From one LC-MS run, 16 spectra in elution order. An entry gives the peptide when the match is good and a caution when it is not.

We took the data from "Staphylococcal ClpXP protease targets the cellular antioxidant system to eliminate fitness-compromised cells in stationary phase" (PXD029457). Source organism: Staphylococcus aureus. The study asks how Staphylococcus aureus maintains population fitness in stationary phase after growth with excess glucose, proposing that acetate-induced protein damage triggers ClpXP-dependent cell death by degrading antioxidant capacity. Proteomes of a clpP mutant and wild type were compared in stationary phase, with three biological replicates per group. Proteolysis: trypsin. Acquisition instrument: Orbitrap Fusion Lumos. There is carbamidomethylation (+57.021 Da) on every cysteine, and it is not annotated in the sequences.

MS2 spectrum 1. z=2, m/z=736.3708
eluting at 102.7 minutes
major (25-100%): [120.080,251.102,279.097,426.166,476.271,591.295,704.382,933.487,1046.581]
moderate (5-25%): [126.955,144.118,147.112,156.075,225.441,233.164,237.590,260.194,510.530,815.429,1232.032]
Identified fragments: 120.080 (immonium F) | 147.112 (y1+) | 251.102 (a2+) | 260.194 (y2+) | 279.097 (b2+) | 426.166 (b3+) | 476.271 (y4+) | 591.295 (y5+) | 704.382 (y6+) | 933.487 (y8+) | 1046.581 (y9+)
Peptide candidates: {"DYFITQLN(+0.98)DTLK": "near certain"}
Precursor error: +1.9 ppm
Bond coverage: 8 of 11

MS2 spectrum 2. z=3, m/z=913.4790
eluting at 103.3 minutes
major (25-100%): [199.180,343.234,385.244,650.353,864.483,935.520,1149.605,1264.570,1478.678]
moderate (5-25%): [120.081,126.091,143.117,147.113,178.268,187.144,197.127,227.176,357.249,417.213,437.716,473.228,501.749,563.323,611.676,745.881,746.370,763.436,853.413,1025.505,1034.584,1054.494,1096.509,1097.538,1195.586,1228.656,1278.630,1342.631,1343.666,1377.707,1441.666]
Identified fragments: 120.081 (immonium F) | 147.113 (y1+) | 197.127 (internal PV) | 199.180 (a2+) | 227.176 (b2+) | 343.234 (y3+) | 385.244 (internal VATL) | 417.213 (internal GYPV) | 563.323 (y5+) | 650.353 (y6+) | 745.881 (b13++) | 763.436 (y7+) | 864.483 (y8+) | 935.520 (y9+) | 1034.584 (y10+) | 1149.605 (y11+) | 1228.656 (b11+)
Peptide candidates: {"LLPLHHLM(+15.99)EAGFDVDVATLSGYPVK": "near certain"}
Precursor error: +0.1 ppm
Bond coverage: 12 of 24
Protein match: Protein/nucleic acid deglycase HchA (hchA, P64312)

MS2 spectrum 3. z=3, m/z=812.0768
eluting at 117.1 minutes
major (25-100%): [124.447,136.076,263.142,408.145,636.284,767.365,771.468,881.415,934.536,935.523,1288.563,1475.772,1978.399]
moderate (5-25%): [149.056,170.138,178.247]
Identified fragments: 136.076 (immonium Y) | 408.145 (internal YED) | 636.284 (b7-H2O+) | 767.365 (b8+) | 771.468 (y7+) | 881.415 (b9+) | 934.536 (y8+) | 1288.563 (b12+)
Peptide candidates: {"HEASAGTLNYEDVLYPVESVLK": "toss-up"}

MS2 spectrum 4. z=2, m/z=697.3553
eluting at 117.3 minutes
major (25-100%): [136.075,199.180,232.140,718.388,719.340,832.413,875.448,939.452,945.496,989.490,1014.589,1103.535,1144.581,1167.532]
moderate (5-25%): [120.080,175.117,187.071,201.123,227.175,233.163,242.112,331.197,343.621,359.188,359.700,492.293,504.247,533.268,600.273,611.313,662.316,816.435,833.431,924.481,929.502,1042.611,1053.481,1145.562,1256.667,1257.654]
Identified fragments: 187.071 (y2-H2O+) | 199.180 (a2+) | 227.175 (b2+) | 816.435 (b7+) | 875.448 (y8-CH4SO+) | 929.502 (b8+) | 939.452 (y8+) | 989.490 (y9-CH4SO+) | 1014.589 (a9+) | 1042.611 (b9+) | 1053.481 (y9+) | 1103.535 (y10-CH4SO+) | 1167.532 (y10+)
Peptide candidates: {"LLNNPELLLM(+15.99)EG with a sodium ion in place of a proton (+21.982 Da) (unlocalised)": "toss-up", "LLNNP(+15.99)ELLLMEG + a sodium ion in place of a proton (+21.982 Da) (site open)": "long shot"}
Too few site-determining ions to place the modification firmly.

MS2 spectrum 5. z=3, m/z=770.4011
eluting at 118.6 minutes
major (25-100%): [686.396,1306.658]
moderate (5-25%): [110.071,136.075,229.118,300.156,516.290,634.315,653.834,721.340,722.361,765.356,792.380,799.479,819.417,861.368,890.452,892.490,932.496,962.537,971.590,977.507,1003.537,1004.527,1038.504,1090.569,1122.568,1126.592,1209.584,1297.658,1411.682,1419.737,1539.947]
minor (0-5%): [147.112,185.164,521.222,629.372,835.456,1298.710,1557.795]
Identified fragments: 110.071 (immonium H) | 136.075 (immonium Y) | 516.290 (y5+) | 629.372 (y6+) | 653.834 (y12++) | 686.396 (y7+) | 799.479 (y8+) | 835.456 (y15++) | 890.452 (b8+) | 962.537 (y9+) | 1003.537 (b9+) | 1004.527 (y18-H2O++) | 1122.568 (y10+) | 1306.658 (y12+) | 1419.737 (y13+)
Peptide candidates: {"APN(+0.98)GWILHIPSCYLGIAQAAR": "very likely"}
Precursor error: +1.2 ppm
Bond coverage: 9 of 20

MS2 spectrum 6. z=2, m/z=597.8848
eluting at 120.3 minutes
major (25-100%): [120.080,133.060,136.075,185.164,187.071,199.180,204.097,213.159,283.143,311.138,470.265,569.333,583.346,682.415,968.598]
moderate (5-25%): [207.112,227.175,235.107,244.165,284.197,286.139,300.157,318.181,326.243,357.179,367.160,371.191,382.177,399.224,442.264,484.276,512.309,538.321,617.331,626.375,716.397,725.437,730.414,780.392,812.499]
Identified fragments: 199.180 (a2+) | 227.175 (b2+) | 244.165 (y2+) | 284.197 (b3+) | 812.499 (y7+) | 968.598 (y9+)
Peptide candidates: {"LLGVGLWLVPK": "long shot", "LLGVGLWIVPK": "long shot"}
Leucine and isoleucine cannot be told apart here.

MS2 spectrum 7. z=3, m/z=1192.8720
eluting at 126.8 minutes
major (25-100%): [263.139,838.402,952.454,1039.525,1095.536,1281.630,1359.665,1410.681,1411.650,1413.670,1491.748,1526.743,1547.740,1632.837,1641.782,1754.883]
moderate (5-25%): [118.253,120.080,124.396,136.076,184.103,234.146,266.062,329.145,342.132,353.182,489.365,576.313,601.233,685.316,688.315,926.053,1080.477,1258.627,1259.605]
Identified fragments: 120.080 (immonium F) | 136.076 (immonium Y) | 576.313 (y5+) | 838.402 (y7+) | 1095.536 (y10+) | 1258.627 (y11+) | 1359.665 (y12+) | 1547.740 (y14+)
Peptide candidates: {"ASNESFGYTEDEIVSSDVVGMTYGSLFDATQTR": "toss-up"}

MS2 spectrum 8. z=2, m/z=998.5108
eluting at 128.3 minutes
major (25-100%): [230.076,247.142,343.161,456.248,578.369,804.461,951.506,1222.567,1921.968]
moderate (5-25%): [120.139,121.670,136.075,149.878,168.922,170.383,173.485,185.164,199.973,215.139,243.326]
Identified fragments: 230.076 (b2+) | 343.161 (b3+) | 456.248 (b4+) | 578.369 (y5+) | 804.461 (y7+)
Peptide candidates: {"NDIILESMEFPEPVIHL": "very likely"}
Precursor error: +2.4 ppm
Bond coverage: 5 of 16

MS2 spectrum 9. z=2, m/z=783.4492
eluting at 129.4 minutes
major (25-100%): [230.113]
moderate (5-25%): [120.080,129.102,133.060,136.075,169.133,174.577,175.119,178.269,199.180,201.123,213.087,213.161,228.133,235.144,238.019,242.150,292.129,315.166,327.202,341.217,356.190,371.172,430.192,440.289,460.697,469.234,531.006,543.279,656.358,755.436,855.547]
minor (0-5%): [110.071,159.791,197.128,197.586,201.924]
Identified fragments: 133.060 (y1+) | 199.180 (a2+) | 213.087 (y2-NH3+) | 230.113 (y2+) | 315.166 (internal SNL) | 327.202 (internal VIN) | 341.217 (internal NLL) | 356.190 (internal NIQ) | 430.192 (internal LDSN) | 440.289 (internal NLLV) | 543.279 (b5+) | 656.358 (b6+)
Peptide candidates: {"LLDSNLLVINIQPN": "likely"}

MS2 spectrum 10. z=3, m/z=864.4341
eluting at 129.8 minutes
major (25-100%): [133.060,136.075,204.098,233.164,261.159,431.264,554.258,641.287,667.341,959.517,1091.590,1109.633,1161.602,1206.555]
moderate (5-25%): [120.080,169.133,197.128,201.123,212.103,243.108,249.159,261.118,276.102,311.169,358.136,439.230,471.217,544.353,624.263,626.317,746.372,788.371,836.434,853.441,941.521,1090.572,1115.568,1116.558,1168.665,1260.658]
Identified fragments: 120.080 (immonium F) | 133.060 (y1+) | 169.133 (internal PV-CO) | 197.128 (internal PV) | 204.098 (y2+) | 233.164 (a2+) | 243.108 (y3-H2O+) | 261.118 (y3+) | 261.159 (b2+) | 276.102 (internal SMG) | 311.169 (internal PVN) | 358.136 (internal NQD) | 431.264 (b4+) | 439.230 (internal PVNQ) | 471.217 (internal NQDI) | 544.353 (b5+) | 554.258 (internal PVNQD) | 667.341 (internal PVNQDI) | 959.517 (b9+) | 1161.602 (b11+) | 1260.658 (b12+)
Peptide candidates: {"FLIGIGQTEMAVSPVNQDIVSMGAN": "very likely"}
Precursor error: +1.3 ppm
Bond coverage: 9 of 24

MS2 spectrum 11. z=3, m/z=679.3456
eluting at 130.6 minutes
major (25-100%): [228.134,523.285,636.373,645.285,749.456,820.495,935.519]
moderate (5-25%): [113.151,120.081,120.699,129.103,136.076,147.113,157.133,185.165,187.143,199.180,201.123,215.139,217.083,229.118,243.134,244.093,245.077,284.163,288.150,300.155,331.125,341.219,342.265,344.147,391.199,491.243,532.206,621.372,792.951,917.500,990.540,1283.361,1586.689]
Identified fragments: 129.103 (y1-H2O+) | 136.076 (immonium Y) | 147.113 (y1+) | 201.123 (internal VE-CO) | 215.139 (internal EI-CO) | 217.083 (internal ED-CO) | 228.134 (internal IN) | 229.118 (internal VE) | 243.134 (internal EI) | 244.093 (internal NE) | 245.077 (internal ED) | 300.155 (internal LDA) | 331.125 (internal SNE) | 341.219 (internal IIN) | 344.147 (internal VED) | 391.199 (internal INY) | 523.285 (y4+) | 532.206 (b5+) | 636.373 (y5+) | 645.285 (b6+) | 749.456 (y6+) | 820.495 (y7+) | 917.500 (y8-H2O+) | 935.519 (y8+)
Peptide candidates: {"SNSNEIVEDLDAIINYVK": "very likely"}
Precursor error: +2.0 ppm
Bond coverage: 8 of 17
Protein match: Alpha/beta fold hydrolase (GO814_02980, U5NYY0)

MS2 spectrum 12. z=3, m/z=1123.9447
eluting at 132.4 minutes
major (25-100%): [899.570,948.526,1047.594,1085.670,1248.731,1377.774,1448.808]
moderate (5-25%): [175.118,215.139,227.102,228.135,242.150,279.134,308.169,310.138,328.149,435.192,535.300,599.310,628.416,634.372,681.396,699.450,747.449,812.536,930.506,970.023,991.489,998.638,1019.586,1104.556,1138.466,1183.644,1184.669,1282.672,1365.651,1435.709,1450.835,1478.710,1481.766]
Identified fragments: 175.118 (y1+) | 215.139 (internal TI) | 227.102 (internal PE) | 228.135 (internal NI) | 242.150 (internal LQ) | 308.169 (b2+) | 310.138 (internal PET-H2O) | 328.149 (internal PET) | 535.300 (b4+) | 628.416 (y5+) | 634.372 (b5+) | 699.450 (y6+) | 747.449 (b6+) | 812.536 (y7+) | 899.570 (y8+) | 930.506 (b8-H2O+) | 948.526 (b8+) | 998.638 (y9+) | 1047.594 (b9+) | 1085.670 (y10+) | 1248.731 (y11+) | 1377.774 (y12+) | 1448.808 (y13+) | 1481.766 (b13+)
Peptide candidates: {"K(+42.01)HNIVISNVPSYSPETIAEYSVSIALQLVR": "very likely"}
Precursor error: +4.2 ppm
Bond coverage: 17 of 29

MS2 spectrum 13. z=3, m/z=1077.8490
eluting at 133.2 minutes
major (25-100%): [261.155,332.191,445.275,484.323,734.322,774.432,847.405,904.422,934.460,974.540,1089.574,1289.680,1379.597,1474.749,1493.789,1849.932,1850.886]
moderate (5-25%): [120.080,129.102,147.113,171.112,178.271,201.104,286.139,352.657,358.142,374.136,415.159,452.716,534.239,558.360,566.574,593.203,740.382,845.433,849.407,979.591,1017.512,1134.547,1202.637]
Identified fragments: 120.080 (immonium F) | 129.102 (y1-H2O+) | 147.113 (y1+) | 171.112 (internal LG) | 261.155 (y2+) | 286.139 (internal GID) | 332.191 (y3+) | 358.142 (internal PME) | 415.159 (internal PMEG) | 445.275 (y4+) | 558.360 (y5+) | 774.432 (y7+) | 849.407 (b8+) | 974.540 (y9+) | 1089.574 (y10+) | 1134.547 (b11+) | 1202.637 (y11+) | 1289.680 (y12+) | 1493.789 (y14+) | 1850.886 (y17+)
Peptide candidates: {"MM(+15.99)TTAALLGIDSCPMEGFSLDTVTDILANK": "likely", "M(+15.99)MTTAALLGIDSCPMEGFSLDTVTDILANK": "long shot"}
Too few site-determining ions to place the modification firmly.
Protein match: Putative NAD(P)H nitroreductase SAV2523 (SAV2523, Q99RB2)

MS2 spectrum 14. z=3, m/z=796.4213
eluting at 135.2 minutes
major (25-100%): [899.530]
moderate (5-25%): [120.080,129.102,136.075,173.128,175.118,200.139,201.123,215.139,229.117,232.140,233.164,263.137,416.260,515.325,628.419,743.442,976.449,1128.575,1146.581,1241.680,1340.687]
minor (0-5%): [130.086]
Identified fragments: 120.080 (immonium F) | 175.118 (y1+) | 201.123 (internal LD-CO) | 229.117 (internal LD) | 232.140 (y2+) | 233.164 (a2+) | 416.260 (y4+) | 515.325 (y5+) | 628.419 (y6+) | 743.442 (y7+) | 899.530 (y9+) | 976.449 (b9+) | 1128.575 (b11-H2O+) | 1146.581 (b11+) | 1241.680 (y12+)
Peptide candidates: {"IFTADEALDAVENVGVDLVAIGR": "very likely"}
Precursor error: +1.7 ppm
Bond coverage: 9 of 22

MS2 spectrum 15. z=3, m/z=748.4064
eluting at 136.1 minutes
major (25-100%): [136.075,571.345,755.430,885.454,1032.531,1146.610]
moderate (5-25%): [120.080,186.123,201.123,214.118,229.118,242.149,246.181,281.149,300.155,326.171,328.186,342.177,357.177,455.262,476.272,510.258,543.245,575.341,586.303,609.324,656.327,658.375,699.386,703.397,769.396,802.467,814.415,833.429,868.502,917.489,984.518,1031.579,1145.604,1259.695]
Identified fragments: 300.155 (b3+) | 476.272 (y4+) | 543.245 (b5+) | 575.341 (y5+) | 656.327 (b6+) | 703.397 (y6+) | 802.467 (y7+) | 917.489 (y8+) | 1032.531 (y9+) | 1145.604 (y10+) | 1146.610 (y10+ 13C)
Peptide candidates: {"DALQDIVNLLLDDVQVTLDK selected as M+3": "likely", "DALQDIVN(+0.98)LLLDDVQVTLDK selected as M+2": "long shot"}
Either deamidation, or the instrument picked a heavier isotope.
Protein match: ATP-dependent Clp protease ATP-binding subunit ClpL (clpL, Q99R88)

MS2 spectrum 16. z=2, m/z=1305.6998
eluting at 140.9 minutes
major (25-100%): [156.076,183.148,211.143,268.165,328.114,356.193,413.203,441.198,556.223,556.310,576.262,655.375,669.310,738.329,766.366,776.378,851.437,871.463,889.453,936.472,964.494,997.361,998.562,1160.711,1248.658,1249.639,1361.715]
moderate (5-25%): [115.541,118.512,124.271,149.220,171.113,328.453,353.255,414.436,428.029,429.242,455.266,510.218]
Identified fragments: 156.076 (y1+) | 171.113 (b2+) | 268.165 (b3+) | 328.114 (internal PDD) | 356.193 (y3+) | 441.198 (internal LPDD) | 455.266 (y4+) | 556.223 (internal PDDID) | 556.310 (y5+) | 655.375 (y6+) | 669.310 (internal PDDIDL) | 936.472 (b9+) | 998.562 (y9+) | 1248.658 (y11+) | 1361.715 (y12+)
Peptide candidates: {"AVPLPDDIDLSIISYTELVTVSLH": "very likely"}
Precursor error: +0.4 ppm
Bond coverage: 11 of 23